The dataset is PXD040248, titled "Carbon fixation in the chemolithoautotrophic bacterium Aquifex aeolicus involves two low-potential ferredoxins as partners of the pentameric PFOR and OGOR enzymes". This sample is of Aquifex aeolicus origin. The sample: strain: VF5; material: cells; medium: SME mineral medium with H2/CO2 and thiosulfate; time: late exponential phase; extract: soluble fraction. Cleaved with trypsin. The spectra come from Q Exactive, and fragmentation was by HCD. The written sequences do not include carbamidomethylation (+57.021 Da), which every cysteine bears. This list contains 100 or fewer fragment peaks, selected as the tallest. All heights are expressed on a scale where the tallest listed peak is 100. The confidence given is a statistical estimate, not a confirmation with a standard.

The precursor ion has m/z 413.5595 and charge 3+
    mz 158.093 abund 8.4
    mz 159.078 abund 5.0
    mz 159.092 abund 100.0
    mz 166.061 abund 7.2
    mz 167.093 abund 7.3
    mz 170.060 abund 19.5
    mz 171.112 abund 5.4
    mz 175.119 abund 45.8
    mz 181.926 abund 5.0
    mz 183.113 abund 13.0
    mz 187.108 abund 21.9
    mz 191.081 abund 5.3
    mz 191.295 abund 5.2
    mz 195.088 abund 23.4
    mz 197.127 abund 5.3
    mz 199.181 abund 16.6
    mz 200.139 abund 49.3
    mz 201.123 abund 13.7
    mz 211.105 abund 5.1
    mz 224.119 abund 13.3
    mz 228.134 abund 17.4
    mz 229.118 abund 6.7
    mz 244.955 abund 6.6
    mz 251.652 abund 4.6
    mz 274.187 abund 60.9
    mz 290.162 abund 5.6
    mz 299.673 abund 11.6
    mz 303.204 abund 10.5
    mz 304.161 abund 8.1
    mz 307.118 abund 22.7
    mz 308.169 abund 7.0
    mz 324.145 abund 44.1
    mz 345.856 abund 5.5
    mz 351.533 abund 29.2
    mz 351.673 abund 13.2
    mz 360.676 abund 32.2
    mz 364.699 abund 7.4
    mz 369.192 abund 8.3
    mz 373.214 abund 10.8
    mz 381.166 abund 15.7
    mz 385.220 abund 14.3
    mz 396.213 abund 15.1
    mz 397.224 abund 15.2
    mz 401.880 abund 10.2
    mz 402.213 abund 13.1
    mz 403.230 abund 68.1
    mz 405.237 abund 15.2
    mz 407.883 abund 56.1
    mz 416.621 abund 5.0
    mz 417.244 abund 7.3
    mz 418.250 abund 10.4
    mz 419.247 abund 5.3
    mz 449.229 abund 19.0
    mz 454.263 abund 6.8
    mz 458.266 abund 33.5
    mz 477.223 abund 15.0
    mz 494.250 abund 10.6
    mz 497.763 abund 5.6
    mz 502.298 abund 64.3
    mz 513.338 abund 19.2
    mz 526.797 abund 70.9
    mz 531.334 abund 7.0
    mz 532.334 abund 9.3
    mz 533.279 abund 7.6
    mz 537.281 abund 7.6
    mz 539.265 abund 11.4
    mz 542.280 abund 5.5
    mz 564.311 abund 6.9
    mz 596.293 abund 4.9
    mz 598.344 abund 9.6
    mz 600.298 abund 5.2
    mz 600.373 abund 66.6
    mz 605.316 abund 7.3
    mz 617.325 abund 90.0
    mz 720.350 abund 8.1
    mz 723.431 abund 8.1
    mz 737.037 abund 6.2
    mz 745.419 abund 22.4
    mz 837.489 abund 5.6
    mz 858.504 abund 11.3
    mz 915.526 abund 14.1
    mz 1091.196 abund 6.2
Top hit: WHGLKDVEVR
P(correct): 75%
Alternative assignments: WHGIKDVEVR, probability 25%
Precursor neutral mass: 1237.657 Da
Assigned peaks (first sequence): 158.09 y1-NH3, 159.09 imm(W), 167.09 internal HG-CO, 171.11 internal GL, 175.12 y1, 195.09 internal HG, 201.12 internal VE-CO, 229.12 internal VE, 251.65 y4^2, 274.19 y2, 324.15 b2, 351.53 y9^3, 360.68 b6-NH3^2, 364.70 y6-NH3^2, 369.19 b6^2, 373.21 y6^2, 381.17 b3, 385.22 y3-H2O, 403.23 y3, 407.88 prec-NH3^3, 458.27 y8^2, 494.25 b4, 502.30 y4, 526.80 y9^2, 600.30 y5-NH3, 605.32 b5-NH3, 617.33 y5, 720.35 b6-NH3, 745.42 y6, 858.50 y7, 915.53 y8